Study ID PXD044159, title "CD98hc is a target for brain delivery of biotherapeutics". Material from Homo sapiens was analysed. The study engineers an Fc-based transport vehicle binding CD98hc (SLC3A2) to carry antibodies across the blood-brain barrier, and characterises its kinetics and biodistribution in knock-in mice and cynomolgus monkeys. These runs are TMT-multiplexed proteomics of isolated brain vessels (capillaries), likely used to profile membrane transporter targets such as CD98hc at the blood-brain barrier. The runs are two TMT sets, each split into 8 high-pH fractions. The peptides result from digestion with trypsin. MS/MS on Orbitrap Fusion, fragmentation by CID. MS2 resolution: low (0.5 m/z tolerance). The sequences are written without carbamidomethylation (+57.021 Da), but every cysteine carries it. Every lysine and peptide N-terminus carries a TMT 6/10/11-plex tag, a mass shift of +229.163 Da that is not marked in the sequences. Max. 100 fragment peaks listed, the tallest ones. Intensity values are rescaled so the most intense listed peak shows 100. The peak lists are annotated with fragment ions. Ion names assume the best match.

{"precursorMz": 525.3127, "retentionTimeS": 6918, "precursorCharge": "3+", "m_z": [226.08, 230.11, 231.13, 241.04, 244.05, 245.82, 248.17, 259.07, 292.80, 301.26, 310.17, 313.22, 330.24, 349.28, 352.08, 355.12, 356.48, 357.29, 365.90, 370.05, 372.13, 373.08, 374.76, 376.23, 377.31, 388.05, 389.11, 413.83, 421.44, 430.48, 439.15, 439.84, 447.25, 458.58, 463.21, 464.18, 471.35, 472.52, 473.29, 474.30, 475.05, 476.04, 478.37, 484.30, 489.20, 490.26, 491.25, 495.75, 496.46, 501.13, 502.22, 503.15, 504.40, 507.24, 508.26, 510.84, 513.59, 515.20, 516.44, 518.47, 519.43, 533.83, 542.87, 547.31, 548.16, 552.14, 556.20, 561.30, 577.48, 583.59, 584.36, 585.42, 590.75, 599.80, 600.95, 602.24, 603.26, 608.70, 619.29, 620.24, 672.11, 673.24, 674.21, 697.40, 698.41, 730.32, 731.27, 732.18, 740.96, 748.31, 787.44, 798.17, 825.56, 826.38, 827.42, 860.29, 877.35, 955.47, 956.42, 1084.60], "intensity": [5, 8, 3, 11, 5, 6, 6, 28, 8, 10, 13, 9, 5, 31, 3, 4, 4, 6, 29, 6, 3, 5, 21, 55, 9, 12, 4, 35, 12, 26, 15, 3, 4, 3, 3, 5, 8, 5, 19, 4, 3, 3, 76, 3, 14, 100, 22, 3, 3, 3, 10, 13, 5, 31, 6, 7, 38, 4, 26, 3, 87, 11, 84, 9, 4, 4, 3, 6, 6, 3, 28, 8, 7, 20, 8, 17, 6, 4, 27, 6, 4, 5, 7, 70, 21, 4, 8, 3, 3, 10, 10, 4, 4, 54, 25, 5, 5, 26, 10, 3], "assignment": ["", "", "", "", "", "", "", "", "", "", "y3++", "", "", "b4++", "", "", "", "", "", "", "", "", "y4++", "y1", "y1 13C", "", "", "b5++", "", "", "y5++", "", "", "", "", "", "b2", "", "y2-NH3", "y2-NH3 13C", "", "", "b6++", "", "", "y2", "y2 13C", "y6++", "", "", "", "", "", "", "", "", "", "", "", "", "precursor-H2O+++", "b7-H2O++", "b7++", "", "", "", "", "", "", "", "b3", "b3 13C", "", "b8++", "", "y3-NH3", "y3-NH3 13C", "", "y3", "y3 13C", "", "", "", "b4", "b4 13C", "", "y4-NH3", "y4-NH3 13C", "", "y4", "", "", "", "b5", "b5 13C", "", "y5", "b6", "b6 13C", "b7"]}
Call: LQLLEEENK
How sure: 0.99
Modifications: only the fixed ones
Elemental formula: C64[13C]8H122N14[15N]2O22
Precursor mass error: +2.2 ppm
Intensity explained: 65%
Bonds covered: 7 of 8
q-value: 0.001
Protein match: Mitochondrial fission factor (MFF, Q9GZY8)
Observed mass: 1572.916 Da
Residues whose order the peaks leave open: L1-Q2